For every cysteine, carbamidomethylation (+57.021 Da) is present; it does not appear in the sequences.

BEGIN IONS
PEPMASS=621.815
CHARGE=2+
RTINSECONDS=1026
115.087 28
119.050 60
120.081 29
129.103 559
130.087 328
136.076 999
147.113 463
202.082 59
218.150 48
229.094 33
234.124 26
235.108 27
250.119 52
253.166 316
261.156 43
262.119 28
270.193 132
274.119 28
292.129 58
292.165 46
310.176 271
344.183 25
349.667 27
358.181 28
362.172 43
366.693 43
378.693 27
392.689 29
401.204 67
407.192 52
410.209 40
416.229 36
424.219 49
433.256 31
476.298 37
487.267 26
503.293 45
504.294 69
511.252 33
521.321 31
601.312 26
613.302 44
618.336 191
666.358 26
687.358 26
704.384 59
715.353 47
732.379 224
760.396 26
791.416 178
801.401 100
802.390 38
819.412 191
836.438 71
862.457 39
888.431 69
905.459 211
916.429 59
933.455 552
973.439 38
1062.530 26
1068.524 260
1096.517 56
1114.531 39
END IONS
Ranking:
1. LRYANNSNYK (99%)
Mods: none; Elemental formula: C54H83N17O17; Matched intensity: 86%; Cleavages seen: 8 of 9; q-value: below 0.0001; Neutral mass: 1241.615 Da
Ions assigned: 129.10 y(1)-H2O, 130.09 y(1)-NH3, 136.08 imm. Y, 147.11 y(1), 202.08 internal NS, 229.09 internal NN, 235.11 internal YA, 253.17 b(2)-NH3, 270.19 b(2), 292.17 y(2)-H2O, 310.18 y(2), 358.18 b(6)-NH3^2, 366.69 b(6)^2, 401.20 b(7)-H2O^2, 407.19 y(3)-NH3, 410.21 b(7)^2, 416.23 b(3)-NH3, 424.22 y(3), 433.26 b(3), 476.30 a(4), 487.27 b(4)-NH3, 504.29 b(4), 511.25 y(4), 601.31 b(5)-NH3, 613.30 precursor-NH3^2, 618.34 b(5), 704.38 a(6), 715.35 b(6)-NH3, 732.38 b(6), 791.42 a(7), 801.40 b(7)-H2O, 802.39 b(7)-NH3, 819.41 b(7), 905.46 a(8), 916.43 b(8)-NH3, 933.46 b(8), 973.44 y(8), 1068.52 a(9), 1096.52 b(9)

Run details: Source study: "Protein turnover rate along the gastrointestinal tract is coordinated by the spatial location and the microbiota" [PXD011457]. Biological source: Mus musculus. Conditions of this sample: fraction: SAX fraction pH 11. The protease used was trypsin. The technique used to fragment the peptides was HCD.